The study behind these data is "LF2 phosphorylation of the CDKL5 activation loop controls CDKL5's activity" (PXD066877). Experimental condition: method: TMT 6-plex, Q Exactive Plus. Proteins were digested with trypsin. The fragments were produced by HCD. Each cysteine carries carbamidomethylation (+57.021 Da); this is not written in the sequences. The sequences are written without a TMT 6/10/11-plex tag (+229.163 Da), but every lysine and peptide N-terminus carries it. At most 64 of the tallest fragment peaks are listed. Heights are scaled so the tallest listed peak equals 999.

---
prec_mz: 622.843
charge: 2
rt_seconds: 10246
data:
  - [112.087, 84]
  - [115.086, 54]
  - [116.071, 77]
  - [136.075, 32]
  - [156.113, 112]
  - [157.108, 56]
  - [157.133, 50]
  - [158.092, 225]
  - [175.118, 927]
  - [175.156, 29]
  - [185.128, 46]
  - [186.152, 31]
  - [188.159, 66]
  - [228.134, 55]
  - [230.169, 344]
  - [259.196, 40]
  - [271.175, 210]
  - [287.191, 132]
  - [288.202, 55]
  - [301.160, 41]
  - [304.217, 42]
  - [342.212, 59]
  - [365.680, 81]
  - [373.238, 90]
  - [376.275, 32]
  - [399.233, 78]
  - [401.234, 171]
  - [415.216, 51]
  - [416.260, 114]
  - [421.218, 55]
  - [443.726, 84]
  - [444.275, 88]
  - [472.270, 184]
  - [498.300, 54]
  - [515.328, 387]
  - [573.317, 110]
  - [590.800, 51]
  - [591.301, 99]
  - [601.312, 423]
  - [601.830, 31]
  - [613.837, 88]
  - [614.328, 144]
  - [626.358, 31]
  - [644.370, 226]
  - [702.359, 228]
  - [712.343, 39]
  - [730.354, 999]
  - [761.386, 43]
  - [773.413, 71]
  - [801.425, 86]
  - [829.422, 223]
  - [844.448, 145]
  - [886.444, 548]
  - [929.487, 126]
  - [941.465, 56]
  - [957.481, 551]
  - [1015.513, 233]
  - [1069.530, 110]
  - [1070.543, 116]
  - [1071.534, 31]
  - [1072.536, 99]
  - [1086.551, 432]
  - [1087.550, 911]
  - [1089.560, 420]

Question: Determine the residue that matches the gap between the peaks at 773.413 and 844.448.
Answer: The gap equals 71.035 and corresponds to alanine (A), which has a residue mass of 71.037.

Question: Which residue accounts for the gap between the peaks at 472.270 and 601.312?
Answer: The difference is 129.042, which corresponds to glutamate (E), residue mass 129.043.

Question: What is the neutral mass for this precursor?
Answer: Result 1243.671 Da; calc: (m/z − 1.00728) × 2.

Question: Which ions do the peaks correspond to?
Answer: 730.35 [b5]; 175.12 [y1]; 957.48 [b8]; 886.44 [b7]; 601.31 [b4]; 515.33 [y5]; 230.17 [cleaved tag]; 702.36 [a5]; 644.37 [y6]; 158.09 [y1-NH3]; 829.42 [b6]; 271.18 [y2-NH3]; 472.27 [b3]; 401.23 [b2]; 844.45 [y8]; 614.33 [precursor-NH3^2]; 287.19 [b1]; 929.49 [a8]; 416.26 [y4]; 573.32 [a4]; 373.24 [a2]; 444.28 [a3]; 613.84 [precursor-H2O^2]; 801.43 [a6]; 112.09 [R-NH3 immonium]; 399.23 [y4-NH3]; 773.41 [y7]; 342.21 [y3-NH3]; 941.47 [y9-NH3]; 157.11 [y1-H2O]; 228.13 [internal-VGA]; 288.20 [y2]; 498.30 [y5-NH3]; 157.13 [internal-AL-CO]; 185.13 [internal-AL]; 259.20 [a1]; 712.34 [b5-H2O]; 626.36 [y6-H2O]

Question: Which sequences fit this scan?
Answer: GNAEEVGALR
Estimated confidence: high, 99%

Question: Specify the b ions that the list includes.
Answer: b1, b2, b3, b4, b5, b6, b7 and b8.

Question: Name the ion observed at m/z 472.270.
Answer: The ion b3 gives the peak at m/z 472.270; it corresponds to the first 3 residues (GNA), charge 1+.